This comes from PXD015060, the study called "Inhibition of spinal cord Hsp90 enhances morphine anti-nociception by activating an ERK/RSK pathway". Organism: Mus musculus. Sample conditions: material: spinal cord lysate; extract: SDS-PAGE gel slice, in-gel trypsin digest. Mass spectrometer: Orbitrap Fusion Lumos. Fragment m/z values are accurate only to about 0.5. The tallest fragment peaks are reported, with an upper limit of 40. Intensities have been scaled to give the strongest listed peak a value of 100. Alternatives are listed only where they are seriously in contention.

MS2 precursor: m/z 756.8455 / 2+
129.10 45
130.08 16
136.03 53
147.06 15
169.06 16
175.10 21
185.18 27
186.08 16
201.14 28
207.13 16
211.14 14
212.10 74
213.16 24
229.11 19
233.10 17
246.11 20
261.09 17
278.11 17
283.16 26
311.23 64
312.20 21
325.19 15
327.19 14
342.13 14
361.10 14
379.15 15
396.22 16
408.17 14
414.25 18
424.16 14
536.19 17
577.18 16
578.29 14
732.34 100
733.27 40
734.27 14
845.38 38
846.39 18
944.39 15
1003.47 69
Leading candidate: Y(ph)NPNVLPVQCTGK - fairly confident, 85%; alternatively PLGGGT(ph)SKEEPTMK with an M+1 precursor - doubtful, 5%
The evidence is split between these peptides.
Formula: C63H102N17O22PS
Calculated monoisotopic mass: 1511.6844 Da
Precursor mass error: -5.2 ppm
Intensity explained: 29%
Protein's organism: Mus musculus
Measured neutral mass: 1511.676 Da
Order not shown by the fragments: Y1-N4, P7-V8, C10-G12
Explained peaks, taking the likeliest candidate: 732.34 is y7, 129.10 is y1-18, 733.27 is y7 iso1, 845.38 is y8, 846.39 is y8 iso1, 536.19 is y5, 944.39 is y9, 147.06 is y1, 408.17 is y4